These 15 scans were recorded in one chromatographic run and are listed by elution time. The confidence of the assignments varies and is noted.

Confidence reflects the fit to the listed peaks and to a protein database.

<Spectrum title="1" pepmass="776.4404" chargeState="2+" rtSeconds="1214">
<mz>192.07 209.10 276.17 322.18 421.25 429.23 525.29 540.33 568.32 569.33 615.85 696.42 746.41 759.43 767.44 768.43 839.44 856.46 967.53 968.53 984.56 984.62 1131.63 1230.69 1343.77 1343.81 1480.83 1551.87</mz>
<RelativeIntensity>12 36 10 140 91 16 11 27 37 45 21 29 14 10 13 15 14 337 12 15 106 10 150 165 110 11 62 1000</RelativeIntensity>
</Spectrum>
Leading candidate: AHIVFKPTVQQQR [0.99]
Annotation: y7 (856.46), y8 (984.56), y9 (1131.63), y10 (1230.69), y10^2+ (615.85), y11 (1343.77), y12 (1480.83), b2 (209.10), b3 (322.18), b4 (421.25), b5 (568.32), b6 (696.42), y7-NH3 (839.44), y8-NH3 (967.53), a5 (540.33), precursor-H2O^2+ (767.44), precursor (1551.87), int(FK) (276.17)

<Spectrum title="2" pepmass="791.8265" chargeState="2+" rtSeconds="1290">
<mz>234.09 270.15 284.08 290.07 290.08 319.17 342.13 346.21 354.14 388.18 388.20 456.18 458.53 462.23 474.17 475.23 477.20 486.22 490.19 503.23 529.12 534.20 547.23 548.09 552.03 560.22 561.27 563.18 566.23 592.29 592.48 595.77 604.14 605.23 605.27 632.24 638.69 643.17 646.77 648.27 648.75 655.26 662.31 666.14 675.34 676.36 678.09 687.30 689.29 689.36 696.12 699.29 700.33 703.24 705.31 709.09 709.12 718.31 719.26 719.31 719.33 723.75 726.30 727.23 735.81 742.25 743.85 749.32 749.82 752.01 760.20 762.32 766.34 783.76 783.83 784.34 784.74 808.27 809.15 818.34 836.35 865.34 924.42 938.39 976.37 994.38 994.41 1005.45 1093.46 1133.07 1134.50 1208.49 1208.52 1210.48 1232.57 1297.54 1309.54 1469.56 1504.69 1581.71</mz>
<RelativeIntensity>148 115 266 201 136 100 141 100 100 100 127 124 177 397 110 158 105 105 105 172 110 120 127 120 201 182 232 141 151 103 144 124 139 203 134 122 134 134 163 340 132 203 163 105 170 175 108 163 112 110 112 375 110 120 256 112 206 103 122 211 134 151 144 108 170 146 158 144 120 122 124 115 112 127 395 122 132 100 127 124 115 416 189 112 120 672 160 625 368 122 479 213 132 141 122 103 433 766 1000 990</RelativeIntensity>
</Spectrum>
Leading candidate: IC[+57.0215]TDVEC[+57.0215]NEGTER [0.99]
Annotation: y4 (462.23), y6 (705.31), y7 (865.34), y8 (994.38), y9 (1093.46), y9^2+ (547.23), y10 (1208.49), y11 (1309.54), y11^2+ (655.26), y12 (1469.56), b4 (490.19), b6 (718.31), y3-NH3 (388.18), y6-H2O (687.30), y8-H2O (976.37), y11-NH3^2+ (646.77)

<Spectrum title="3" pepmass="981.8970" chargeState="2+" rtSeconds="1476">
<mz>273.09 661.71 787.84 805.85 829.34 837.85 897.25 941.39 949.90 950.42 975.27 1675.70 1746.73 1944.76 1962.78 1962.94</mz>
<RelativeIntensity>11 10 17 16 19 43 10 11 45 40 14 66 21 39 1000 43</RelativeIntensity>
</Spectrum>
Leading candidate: GC[+57.0215]APGADHQLNM[+15.9949]C[+57.0215]DLC[+57.0215]K [0.60]
Annotation: y14^2+ (837.85), y14-CH4SO^2+ (805.85), y14-NH3^2+ (829.34), precursor-CH4SO^2+ (949.90), precursor (1962.78)

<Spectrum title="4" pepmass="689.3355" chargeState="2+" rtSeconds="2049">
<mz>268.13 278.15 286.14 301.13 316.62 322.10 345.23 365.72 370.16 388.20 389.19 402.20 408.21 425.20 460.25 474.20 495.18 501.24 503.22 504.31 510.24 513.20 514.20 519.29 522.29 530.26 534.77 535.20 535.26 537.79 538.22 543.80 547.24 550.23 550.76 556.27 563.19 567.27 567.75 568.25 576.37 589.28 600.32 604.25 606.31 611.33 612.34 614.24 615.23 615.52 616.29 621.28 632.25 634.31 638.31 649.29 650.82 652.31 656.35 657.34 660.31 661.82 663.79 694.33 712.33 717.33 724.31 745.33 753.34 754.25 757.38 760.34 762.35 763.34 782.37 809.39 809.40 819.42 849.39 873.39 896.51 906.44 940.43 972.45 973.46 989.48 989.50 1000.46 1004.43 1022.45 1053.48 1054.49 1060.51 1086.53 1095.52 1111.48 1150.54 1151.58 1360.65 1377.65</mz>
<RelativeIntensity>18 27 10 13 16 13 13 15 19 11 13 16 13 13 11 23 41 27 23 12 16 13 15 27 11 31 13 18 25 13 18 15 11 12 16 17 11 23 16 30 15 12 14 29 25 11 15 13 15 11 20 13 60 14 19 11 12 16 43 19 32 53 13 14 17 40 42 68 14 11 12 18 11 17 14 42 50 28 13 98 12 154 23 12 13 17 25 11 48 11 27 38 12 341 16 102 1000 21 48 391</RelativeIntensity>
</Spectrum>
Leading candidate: NIPM[+15.9949]SYHIQMK [0.99]
Annotation: y2 (278.15), y4 (519.29), y5 (656.35), y6 (819.42), y7 (906.44), y8 (1053.48), y9 (1150.54), b8 (972.45), b9^2+ (550.76), y3-H2O (388.20), y8-CH4SO (989.48), y9-CH4SO (1086.53), y9-NH3^2+ (567.27), int(HIQM) (510.24), int(M[+15.9949]SYH) (535.20), int(PM[+15.9949]SYH) (632.25), int(PM[+15.9949]SYHI) (745.33)

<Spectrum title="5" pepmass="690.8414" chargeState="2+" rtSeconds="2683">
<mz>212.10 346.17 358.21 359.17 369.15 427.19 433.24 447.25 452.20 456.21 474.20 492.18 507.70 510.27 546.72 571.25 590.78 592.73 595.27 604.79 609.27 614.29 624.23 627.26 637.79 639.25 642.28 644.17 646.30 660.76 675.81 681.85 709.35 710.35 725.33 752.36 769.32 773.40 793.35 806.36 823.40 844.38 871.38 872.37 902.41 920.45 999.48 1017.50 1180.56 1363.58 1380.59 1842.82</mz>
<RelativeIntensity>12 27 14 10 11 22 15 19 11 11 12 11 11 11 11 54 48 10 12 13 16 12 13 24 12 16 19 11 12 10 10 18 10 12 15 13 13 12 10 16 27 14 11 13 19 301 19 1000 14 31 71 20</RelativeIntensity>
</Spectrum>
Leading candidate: LSYPPNFDATQK [0.99]
Annotation: y4 (447.25), y6 (709.35), y7 (823.40), y8 (920.45), y9 (1017.50), y10 (1180.56), y10^2+ (590.78), y3-H2O (358.21), y7-NH3 (806.36), y9-H2O (999.48), b3-H2O (346.17), precursor-H2O^2+ (681.85), int(PN) (212.10), int(PNF) (359.17), int(PNFD) (474.20), int(PPNFD) (571.25)

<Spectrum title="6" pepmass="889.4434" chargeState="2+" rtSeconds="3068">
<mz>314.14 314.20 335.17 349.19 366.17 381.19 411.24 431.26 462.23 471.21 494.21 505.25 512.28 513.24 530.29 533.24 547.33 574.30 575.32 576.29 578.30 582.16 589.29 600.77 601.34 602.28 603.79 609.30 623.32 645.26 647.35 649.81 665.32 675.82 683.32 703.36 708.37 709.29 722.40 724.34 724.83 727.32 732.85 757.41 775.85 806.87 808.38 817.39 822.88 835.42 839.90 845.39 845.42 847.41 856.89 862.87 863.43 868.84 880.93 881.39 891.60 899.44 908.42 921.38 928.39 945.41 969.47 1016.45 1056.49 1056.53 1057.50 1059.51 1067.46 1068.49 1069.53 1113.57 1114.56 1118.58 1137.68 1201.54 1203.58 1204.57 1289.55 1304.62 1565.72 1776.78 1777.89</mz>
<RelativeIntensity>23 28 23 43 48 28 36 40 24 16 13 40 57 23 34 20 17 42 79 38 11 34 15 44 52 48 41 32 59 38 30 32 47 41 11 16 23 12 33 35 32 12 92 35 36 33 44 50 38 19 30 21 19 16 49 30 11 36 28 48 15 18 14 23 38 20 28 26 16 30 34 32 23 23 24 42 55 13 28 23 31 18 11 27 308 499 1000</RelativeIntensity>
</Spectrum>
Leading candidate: VITNFFSAHDNTGNLK [0.99]
Annotation: y4 (431.26), y9 (969.47), y10 (1056.49), y11 (1203.58), y11^2+ (602.28), y12^2+ (675.82), y13^2+ (732.85), y14 (1565.72), y15^2+ (839.90), b3 (314.20), b5 (575.32), b6 (722.40), y8-NH3 (881.39), y13-NH3^2+ (724.34), b8-NH3 (863.43), b12-H2O^2+ (665.32), precursor-NH3^2+ (880.93), precursor (1777.89)

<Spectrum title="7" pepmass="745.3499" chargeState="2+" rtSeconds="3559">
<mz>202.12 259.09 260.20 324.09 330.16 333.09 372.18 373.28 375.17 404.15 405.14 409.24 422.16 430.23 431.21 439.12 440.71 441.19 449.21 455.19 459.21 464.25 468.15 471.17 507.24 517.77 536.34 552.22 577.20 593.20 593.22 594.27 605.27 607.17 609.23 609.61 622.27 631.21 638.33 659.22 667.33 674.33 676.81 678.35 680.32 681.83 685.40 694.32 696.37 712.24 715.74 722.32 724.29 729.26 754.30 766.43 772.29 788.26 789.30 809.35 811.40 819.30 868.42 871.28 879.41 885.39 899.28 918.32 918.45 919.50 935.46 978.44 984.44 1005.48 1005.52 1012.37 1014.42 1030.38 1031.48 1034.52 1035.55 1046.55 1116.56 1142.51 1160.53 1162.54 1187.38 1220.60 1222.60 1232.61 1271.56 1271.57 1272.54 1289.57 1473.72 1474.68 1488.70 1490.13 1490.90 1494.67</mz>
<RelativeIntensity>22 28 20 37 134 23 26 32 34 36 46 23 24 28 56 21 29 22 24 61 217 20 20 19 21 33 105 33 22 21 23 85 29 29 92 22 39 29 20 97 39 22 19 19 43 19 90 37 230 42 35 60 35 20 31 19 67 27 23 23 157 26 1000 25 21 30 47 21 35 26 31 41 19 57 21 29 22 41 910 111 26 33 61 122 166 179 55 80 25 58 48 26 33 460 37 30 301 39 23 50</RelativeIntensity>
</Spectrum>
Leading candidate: SIEEYGDC[+57.0215]YLLK [0.99]
Annotation: y2 (260.20), y3 (373.28), y4 (536.34), y5 (696.37), y6 (811.40), y7 (868.42), y8 (1031.48), y9 (1160.53), y10 (1289.57), b3 (330.16), b4 (459.21), b5 (622.27), y8-H2O^2+ (507.24), y9-H2O (1142.51), y10-H2O (1271.56), y10-NH3 (1272.54), b4-H2O (441.19), a4 (431.21), a5 (594.27), int(GDC[+57.0215]) (333.09), int(IEE) (372.18), int(EEY-H2O) (404.15), int(EEY) (422.16), int(DC[+57.0215]Y) (439.12)

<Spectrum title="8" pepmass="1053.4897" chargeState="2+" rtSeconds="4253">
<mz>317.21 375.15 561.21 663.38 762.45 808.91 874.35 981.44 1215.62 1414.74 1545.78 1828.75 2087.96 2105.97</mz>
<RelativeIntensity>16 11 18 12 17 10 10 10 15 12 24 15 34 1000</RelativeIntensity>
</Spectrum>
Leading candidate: TGDTDAMTVDAEHVFQAGLK [0.90]
Annotation: y3 (317.21), y6 (663.38), y7 (762.45), y13 (1414.74), y14 (1545.78), y15^2+ (808.91), b4 (375.15), b6 (561.21), b9-H2O (874.35), b18-H2O (1828.75), precursor (2105.97)

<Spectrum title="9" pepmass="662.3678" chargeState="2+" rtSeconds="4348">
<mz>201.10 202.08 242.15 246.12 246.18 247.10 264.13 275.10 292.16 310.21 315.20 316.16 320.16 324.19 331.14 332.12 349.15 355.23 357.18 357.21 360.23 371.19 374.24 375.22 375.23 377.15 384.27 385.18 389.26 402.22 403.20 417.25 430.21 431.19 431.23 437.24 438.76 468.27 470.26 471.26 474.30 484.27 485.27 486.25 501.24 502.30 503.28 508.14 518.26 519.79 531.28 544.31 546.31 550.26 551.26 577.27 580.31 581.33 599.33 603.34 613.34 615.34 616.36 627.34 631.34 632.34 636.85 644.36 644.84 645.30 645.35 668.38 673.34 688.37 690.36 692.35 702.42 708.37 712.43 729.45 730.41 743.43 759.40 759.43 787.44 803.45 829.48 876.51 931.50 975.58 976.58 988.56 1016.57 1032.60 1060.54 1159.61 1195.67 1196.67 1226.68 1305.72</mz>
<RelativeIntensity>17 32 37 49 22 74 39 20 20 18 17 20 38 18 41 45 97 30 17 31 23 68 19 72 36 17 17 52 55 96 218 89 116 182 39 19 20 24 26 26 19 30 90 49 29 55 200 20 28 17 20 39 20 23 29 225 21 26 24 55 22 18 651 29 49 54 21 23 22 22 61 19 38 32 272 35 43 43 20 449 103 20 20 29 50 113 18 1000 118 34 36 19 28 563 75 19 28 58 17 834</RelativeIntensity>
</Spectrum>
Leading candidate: QYGVFLLQEVK [0.99]
Annotation: y2 (246.18), y3 (375.22), y4 (503.28), y5 (616.36), y6 (729.45), y7 (876.51), y7^2+ (438.76), y8 (975.58), y9 (1032.60), y10 (1195.67), b3 (349.15), b6 (708.37), y3-H2O (357.21), y4-H2O (485.27), y4-NH3 (486.25), y5-NH3 (599.33), b2-NH3 (275.10), b3-H2O (331.14), b3-NH3 (332.12), b4-H2O (430.21), b4-NH3 (431.19), b5-H2O (577.27), b6-H2O (690.36), b8-H2O (931.50), b9-H2O (1060.54), b10-H2O (1159.61), a2 (264.13), int(LQ) (242.15), int(YGV) (320.16), int(LLQ) (355.23), int(QEV) (357.18), int(VFL) (360.23), int(LQE) (371.19), int(GVFL) (417.25), int(LQEV) (470.26), int(LLQE) (484.27), int(FLLQ) (502.30), y8 isotope (976.58)

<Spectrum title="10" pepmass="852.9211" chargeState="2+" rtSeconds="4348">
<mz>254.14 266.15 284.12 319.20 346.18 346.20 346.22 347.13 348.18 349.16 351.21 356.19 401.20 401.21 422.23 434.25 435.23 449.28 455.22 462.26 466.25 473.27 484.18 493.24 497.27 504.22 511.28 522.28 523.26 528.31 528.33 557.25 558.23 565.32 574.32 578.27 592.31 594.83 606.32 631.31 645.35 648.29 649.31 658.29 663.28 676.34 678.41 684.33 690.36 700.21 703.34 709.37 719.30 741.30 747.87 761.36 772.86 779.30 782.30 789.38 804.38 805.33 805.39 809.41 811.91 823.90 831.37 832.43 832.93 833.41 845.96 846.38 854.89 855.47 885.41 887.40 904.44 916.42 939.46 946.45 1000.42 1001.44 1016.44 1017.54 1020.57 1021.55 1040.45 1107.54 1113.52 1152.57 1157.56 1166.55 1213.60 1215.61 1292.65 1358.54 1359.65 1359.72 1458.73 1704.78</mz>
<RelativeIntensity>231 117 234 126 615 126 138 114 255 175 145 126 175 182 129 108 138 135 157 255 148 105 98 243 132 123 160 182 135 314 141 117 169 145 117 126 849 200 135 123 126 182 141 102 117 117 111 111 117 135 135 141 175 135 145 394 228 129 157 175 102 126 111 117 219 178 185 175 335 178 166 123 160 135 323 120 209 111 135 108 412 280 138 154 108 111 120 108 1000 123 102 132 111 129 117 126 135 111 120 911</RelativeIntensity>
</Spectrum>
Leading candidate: M[+15.9949]VVFVIDNSYSMVGK [0.99]
Annotation: y4 (434.25), y6 (684.33), y8 (885.41), y9 (1000.42), y10 (1113.52), y12 (1359.65), y13 (1458.73), b3 (346.18), b4 (493.24), b5 (592.31), b10-H2O (1166.55)

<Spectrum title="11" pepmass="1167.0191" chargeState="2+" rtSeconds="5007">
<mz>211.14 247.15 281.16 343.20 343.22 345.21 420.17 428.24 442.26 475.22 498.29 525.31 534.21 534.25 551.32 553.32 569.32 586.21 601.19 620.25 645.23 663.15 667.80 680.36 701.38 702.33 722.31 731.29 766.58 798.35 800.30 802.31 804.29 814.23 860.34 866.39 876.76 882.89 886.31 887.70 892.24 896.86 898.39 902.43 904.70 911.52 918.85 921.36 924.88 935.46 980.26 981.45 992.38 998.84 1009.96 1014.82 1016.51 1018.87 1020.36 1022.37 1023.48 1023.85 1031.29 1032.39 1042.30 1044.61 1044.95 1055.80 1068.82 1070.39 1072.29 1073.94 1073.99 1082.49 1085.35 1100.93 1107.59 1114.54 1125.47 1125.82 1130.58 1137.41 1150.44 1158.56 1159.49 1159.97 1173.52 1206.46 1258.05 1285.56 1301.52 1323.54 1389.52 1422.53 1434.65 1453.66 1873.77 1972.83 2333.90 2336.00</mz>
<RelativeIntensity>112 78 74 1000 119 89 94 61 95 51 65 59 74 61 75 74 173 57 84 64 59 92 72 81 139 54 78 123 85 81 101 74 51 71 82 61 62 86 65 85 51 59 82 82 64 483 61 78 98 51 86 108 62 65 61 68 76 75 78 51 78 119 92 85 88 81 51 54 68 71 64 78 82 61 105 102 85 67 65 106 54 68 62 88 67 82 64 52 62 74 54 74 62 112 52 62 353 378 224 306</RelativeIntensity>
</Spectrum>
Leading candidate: DSLDDGQSSDWSEPISATVPIN [0.90]
Annotation: y3 (343.20), y4 (442.26), y7 (701.38), y9 (911.52), b7 (731.29), b10 (1020.36), b11 (1206.46), b13 (1422.53), y5-H2O (525.31), b8-H2O (800.30), b18-H2O (1873.77), b19-H2O (1972.83), a10 (992.38)

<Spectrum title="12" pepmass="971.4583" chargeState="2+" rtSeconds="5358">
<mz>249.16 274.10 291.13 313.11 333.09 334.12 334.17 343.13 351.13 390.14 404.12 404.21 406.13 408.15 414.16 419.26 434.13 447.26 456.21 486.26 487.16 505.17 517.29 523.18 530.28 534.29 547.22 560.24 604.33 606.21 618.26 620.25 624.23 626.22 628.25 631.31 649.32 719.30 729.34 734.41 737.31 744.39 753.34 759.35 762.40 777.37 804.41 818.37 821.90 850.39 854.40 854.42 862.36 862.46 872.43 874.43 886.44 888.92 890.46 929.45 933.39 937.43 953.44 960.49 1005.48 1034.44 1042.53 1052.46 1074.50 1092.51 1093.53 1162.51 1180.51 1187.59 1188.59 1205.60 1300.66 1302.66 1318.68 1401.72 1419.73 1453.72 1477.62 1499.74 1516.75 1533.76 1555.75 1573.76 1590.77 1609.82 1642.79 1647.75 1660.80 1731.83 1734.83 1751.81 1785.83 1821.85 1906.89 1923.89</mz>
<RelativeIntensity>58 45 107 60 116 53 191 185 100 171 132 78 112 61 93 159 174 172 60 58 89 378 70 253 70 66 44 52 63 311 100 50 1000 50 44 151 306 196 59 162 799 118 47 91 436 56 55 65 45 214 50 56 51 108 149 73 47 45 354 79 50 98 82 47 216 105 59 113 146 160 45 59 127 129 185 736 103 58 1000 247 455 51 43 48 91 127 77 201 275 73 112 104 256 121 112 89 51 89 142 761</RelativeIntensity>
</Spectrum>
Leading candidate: YLGISDLQDSLLTDGC[+57.0215]AT [0.99]
Annotation: y3 (351.13), y4 (408.15), y5 (523.18), y6 (624.23), y7 (737.31), y8 (850.39), y9 (937.43), y10 (1052.46), y11 (1180.51), b3 (334.17), b4 (447.26), b5 (534.29), b6 (649.32), b7 (762.40), b8 (890.46), b9 (1005.48), b10 (1092.51), b11 (1205.60), b12 (1318.68), b13 (1419.73), b16 (1751.81), y4-H2O (390.14), y5-H2O (505.17), y6-H2O (606.21), y7-H2O (719.30), y10-H2O (1034.44), y11-H2O (1162.51), y16-H2O (1647.75), b6-H2O (631.31), b7-H2O (744.39), b10-H2O (1074.50), b11-H2O (1187.59), b11-NH3 (1188.59), b12-H2O (1300.66), b13-H2O (1401.72), b14-H2O (1516.75), b15-H2O (1573.76), a2 (249.16), a4 (419.26), a7 (734.41), a8 (862.46), int(TDG) (274.10), int(DGC[+57.0215]) (333.09), int(DGC[+57.0215]A) (404.12), int(TDGC[+57.0215]) (434.13)

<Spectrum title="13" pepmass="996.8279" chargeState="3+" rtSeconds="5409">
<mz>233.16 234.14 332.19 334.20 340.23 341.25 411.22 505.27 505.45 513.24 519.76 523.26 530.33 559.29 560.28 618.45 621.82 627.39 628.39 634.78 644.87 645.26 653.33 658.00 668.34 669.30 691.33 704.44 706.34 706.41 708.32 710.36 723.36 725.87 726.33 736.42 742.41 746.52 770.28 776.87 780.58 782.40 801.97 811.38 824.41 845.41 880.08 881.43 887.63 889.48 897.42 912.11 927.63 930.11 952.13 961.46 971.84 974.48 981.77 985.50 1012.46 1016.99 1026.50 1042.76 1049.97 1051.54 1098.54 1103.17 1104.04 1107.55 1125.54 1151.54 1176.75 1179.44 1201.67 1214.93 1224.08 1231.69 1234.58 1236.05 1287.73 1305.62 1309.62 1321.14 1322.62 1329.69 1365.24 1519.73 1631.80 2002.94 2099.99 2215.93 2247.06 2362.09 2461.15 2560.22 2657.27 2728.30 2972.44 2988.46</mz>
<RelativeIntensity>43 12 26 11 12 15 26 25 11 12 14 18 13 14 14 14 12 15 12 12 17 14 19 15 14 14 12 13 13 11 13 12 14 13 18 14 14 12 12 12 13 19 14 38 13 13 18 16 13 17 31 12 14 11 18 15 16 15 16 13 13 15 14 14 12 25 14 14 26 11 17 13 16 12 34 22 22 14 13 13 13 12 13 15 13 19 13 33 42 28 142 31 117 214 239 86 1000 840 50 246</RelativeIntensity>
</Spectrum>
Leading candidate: FIAPVVDFPPHFPNTGNLQDIC[+57.0215]QFSK [0.99]
Annotation: y2 (234.14), y5 (669.30), y6 (782.40), y7 (897.42), y8^2+ (513.24), y11 (1309.62), y14^2+ (811.38), y17 (2002.94), y18 (2099.99), y19 (2247.06), y20 (2362.09), y21 (2461.15), y22 (2560.22), y23 (2657.27), y24 (2728.30), b3 (332.19), b6 (627.39), b7 (742.41), b8 (889.48), b20^2+ (1104.04), y10-H2O (1234.58), a2 (233.16), precursor (2988.46), int(PVVD) (411.22)

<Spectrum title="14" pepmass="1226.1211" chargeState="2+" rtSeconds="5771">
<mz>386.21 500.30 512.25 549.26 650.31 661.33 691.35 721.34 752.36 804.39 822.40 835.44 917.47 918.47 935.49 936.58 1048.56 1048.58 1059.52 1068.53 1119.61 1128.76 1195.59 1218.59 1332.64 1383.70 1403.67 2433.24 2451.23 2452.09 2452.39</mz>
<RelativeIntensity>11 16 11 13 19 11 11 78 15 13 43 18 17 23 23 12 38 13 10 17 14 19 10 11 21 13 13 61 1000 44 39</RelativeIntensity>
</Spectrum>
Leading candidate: LGNTYTTALLAYTFSLAGETSTR [0.90]
Annotation: y7 (721.34), y10 (1068.53), y12 (1332.64), y13 (1403.67), b4 (386.21), b5 (549.26), b6 (650.31), b8 (822.40), b9 (935.49), b10 (1048.58), b11 (1119.61), b13 (1383.70), b8-H2O (804.39), b9-H2O (917.47), b9-NH3 (918.47), precursor (2451.23)

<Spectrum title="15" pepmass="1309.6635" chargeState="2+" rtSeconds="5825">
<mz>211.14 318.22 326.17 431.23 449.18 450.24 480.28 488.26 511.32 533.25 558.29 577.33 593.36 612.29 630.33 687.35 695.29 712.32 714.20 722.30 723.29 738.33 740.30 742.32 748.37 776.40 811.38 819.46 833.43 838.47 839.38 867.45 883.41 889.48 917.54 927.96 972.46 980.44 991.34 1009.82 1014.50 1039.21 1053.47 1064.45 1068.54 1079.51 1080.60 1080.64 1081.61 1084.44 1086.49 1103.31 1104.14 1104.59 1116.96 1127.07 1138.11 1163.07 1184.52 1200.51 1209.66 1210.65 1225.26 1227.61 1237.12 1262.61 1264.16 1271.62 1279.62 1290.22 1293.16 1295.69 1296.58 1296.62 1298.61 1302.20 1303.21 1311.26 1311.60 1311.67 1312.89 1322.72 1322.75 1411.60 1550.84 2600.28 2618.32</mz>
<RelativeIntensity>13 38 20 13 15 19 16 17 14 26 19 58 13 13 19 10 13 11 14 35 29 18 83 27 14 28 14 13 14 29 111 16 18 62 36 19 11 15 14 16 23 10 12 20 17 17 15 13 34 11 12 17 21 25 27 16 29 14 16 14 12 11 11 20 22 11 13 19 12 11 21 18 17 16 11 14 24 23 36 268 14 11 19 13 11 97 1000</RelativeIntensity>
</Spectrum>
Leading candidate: TFTC[+57.0215]MVVGTADILEYPVQLAVYK [0.90]
Annotation: y4 (480.28), y5 (593.36), y8 (917.54), y9 (1080.60), y10 (1209.66), y11 (1322.72), y13 (1550.84), b6 (740.30), b7 (839.38), b12 (1296.58), b6-H2O (722.30), a6 (712.32), a7 (811.38), precursor (2618.32)

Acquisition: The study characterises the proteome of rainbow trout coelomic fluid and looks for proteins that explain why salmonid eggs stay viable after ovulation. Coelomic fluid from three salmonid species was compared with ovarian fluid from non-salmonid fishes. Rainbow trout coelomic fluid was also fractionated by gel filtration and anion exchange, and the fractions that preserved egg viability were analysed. Digestion: trypsin. MS instrument: timsTOF Pro.